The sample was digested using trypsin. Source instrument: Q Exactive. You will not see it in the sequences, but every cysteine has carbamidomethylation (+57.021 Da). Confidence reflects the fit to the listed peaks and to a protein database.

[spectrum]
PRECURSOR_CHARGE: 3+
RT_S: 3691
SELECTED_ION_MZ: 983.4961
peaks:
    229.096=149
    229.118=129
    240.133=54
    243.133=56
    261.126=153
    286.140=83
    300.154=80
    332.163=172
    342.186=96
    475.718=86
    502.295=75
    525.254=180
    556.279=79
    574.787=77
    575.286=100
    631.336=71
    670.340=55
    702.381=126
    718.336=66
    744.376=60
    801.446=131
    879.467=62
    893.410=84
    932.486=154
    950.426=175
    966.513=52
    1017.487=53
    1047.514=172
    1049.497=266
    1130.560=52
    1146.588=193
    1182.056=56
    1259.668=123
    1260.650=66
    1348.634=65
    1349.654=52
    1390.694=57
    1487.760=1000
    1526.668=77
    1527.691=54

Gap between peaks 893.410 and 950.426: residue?
The spacing comes out at 57.016. That corresponds to glycine (G), residue mass 57.021.

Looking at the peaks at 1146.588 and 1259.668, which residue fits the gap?
Difference 113.080, in line with leucine or isoleucine (L/I) (residue mass 113.084).

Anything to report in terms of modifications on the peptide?
Reportable modification: yes; oxidation on M1.

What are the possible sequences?
M(+15.99)LAPDSYVGVVEAIPMIVDMVAELVDR (99%)

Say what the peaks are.
229.118,internal-VE
243.133,internal-EL
261.126,b2
300.154,internal-VEA
332.163,b3
342.186,internal-IPM
502.295,y4
556.279,internal-PMIVD
631.336,y5
702.381,y6
744.376,y13^2
801.446,y7
893.410,b8
932.486,y8
950.426,b9
1047.514,y9
1049.497,b10
1130.560,b11-H2O
1146.588,y10
1259.668,y11
1260.650,y23^2
1348.634,b13
1390.694,y12
1487.760,y13